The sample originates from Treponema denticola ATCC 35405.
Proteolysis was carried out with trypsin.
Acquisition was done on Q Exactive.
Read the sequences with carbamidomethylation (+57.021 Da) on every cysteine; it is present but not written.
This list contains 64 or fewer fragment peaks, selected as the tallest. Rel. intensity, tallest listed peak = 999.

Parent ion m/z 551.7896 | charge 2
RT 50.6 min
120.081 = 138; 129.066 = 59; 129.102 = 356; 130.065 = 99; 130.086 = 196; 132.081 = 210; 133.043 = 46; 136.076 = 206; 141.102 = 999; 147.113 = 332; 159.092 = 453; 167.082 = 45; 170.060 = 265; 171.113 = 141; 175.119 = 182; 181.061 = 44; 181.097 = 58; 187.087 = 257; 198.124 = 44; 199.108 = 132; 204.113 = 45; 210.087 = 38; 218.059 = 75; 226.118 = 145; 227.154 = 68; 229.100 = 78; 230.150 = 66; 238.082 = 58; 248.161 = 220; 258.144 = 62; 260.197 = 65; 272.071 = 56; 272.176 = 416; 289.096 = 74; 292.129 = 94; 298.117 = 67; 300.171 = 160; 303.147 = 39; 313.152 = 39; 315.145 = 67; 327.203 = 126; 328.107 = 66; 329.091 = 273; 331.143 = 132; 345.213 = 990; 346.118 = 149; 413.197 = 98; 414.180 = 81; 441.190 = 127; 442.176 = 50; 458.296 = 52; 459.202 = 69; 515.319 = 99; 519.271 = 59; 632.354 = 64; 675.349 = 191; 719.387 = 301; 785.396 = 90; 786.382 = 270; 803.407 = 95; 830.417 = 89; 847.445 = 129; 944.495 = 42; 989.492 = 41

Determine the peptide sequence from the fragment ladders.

Neutral mass 1101.565 Da (precursor m/z 551.7896, 2+).

y ladder as read from the C-terminus, with water plus a proton (19.018) as the base:
y1 147.113: +128.095 = K
y2 248.161: +101.048 = T
y3 345.213: +97.052 = P
y4 458.296: +113.083 = L/I
y5 515.319: +57.023 = G
y6 675.349: +160.030 = C(+57.02)
y7 803.407: +128.058 = Q
y8 989.492: +186.085 = W
From the last y ion up to MH+: 113.08 = L/I

The matched peptide reads LWQCGLPTK and has a calculated mass of 1101.564 Da. Note that the steps do not separate L from I.

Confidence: 99%
Marked peaks: 345.213 (y3), 159.092 (imm W), 272.176 (a2), 129.102 (y1-H2O), 147.113 (y1), 786.382 (y7-NH3), 248.161 (y2), 130.086 (y1-NH3), 675.349 (y6), 300.171 (b2), 346.118 (internal QCG), 331.143 (internal CGL), 327.203 (y3-H2O), 515.319 (y5), 803.407 (y7), 785.396 (y7-H2O), 459.202 (internal QCGL), 230.150 (y2-H2O), 458.296 (y4), 133.043 (imm C(cam)), 989.492 (y8)